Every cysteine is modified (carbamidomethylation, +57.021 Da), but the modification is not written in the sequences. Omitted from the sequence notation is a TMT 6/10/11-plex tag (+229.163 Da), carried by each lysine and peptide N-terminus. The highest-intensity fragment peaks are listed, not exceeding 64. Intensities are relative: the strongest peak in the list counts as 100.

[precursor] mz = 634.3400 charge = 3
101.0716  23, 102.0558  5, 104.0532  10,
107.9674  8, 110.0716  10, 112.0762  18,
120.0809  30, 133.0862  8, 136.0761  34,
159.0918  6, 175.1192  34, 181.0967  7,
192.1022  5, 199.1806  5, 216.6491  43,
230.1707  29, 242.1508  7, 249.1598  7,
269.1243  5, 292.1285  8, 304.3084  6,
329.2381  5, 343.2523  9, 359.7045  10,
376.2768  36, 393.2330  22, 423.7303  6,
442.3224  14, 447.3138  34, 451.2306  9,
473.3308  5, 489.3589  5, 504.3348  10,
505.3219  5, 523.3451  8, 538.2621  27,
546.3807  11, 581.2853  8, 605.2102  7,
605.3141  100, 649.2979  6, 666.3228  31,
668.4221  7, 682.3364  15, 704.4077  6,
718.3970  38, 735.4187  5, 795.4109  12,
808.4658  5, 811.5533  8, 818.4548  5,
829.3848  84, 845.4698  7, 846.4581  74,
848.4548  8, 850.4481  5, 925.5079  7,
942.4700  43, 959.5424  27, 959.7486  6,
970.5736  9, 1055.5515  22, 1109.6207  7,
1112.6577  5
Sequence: YPDLQLIYQSFER [near certain]
PTMs: only the fixed ones
Explained intensity: 60%
Source protein: SP100 nuclear antigen (Sp100, A0A8I6GKN6)
Protein's organism: Rattus norvegicus
Observed mass: 1899.998 Da
Residues whose order the peaks leave open: P2-D3, F11-E12
Peak assignments:
101.0716  immonium Q
102.0558  immonium E
120.0809  immonium F
136.0761  immonium Y
175.1192  y1+
230.1707  cleaved tag
242.1508  int LQ
292.1285  int YQ
393.2330  b1+
451.2306  y3+
538.2621  y4+
605.3141  b3+
649.2979  y5-NH3+
666.3228  y5+
718.3970  b4+
829.3848  y6+
846.4581  b5+
942.4700  y7+
959.5424  b6+
1055.5515  y8+

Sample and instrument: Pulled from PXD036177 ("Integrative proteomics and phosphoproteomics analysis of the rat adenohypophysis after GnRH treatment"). Source species: Rattus norvegicus. Conditions of this sample: material: adenohypophysis; multiplexed conditions: negative control and GnRH (gonadorelin) treated. Enzyme: trypsin. These are HCD spectra acquired on Q Exactive HF.